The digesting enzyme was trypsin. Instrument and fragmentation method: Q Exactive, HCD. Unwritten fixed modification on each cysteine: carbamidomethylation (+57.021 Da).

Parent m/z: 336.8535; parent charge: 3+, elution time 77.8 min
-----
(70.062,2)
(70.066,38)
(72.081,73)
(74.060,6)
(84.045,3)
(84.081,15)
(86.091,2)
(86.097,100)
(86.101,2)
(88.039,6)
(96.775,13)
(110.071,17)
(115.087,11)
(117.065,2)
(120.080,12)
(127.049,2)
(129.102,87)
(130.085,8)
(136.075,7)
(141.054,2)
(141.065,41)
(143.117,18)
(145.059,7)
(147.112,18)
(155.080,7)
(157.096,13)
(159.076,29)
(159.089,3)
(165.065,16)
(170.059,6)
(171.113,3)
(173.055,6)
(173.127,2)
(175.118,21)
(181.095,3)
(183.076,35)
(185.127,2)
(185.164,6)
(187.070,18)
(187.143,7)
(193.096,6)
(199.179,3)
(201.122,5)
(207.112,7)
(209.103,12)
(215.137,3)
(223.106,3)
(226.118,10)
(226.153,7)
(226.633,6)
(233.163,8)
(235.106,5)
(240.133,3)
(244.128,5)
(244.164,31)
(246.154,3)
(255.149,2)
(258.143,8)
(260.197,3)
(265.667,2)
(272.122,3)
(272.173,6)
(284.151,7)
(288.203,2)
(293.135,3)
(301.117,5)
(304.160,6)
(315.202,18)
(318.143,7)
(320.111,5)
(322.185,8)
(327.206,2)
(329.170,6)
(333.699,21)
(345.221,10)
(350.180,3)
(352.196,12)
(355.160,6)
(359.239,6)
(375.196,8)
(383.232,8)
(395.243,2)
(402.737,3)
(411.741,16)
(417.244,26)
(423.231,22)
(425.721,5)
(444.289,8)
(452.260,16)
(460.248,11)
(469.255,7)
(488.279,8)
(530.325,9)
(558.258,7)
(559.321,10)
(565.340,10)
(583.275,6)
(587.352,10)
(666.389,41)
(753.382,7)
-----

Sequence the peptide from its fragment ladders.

The precursor at m/z 336.8535, charge 3+, has a neutral mass of 1007.539 Da.

y series, C-terminal end first, starting from the mass of water plus a proton (19.018):
y1 147.112: +128.094 = K
y2 244.164: +97.052 = P
y3 315.202: +71.038 = A
y4 452.260: +137.058 = H
y5 565.340: +113.080 = L/I
y6 666.389: +101.049 = T
From the final y ion to the full peptide (MH+): 342.16 = unidentified residues

Partial sequence: <gap 342.16>TLHAPK. Mass does not tell L from I, so L stands for either.

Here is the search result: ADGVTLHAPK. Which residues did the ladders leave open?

The gap of 342.16 is ADGV, calculated 342.154.
Calculated mass 1007.540 Da; observed 1007.539 Da.

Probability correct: 99%
Assigned peaks:
70.066	Imm-P
72.081	Imm-V
74.060	y1(2+)
84.081	Imm-K-NH3
86.097	Imm-L/I
88.039	Imm-D
110.071	Imm-H
129.102	y1-H2O
130.085	y1-NH3
145.059	internal-DG-CO
147.112	y1
157.096	internal-GV
159.076	a2
173.055	internal-DG
173.127	internal-VT-CO
187.070	b2
187.143	internal-TL-CO
201.122	internal-VT
209.103	internal-HA
215.137	internal-TL
226.153	y2-H2O
226.633	y4(2+)
240.133	internal-GVT-H2O
244.164	y2
258.143	internal-GVT
272.122	internal-DGV
315.202	y3
322.185	internal-LHA
333.699	y6(2+)
352.196	internal-TLH
383.232	y7(2+)
402.737	y8-H2O(2+)
411.741	y8(2+)
423.231	internal-TLHA
452.260	y4
460.248	y9-H2O(2+)
469.255	y9(2+)
565.340	y5
666.389	y6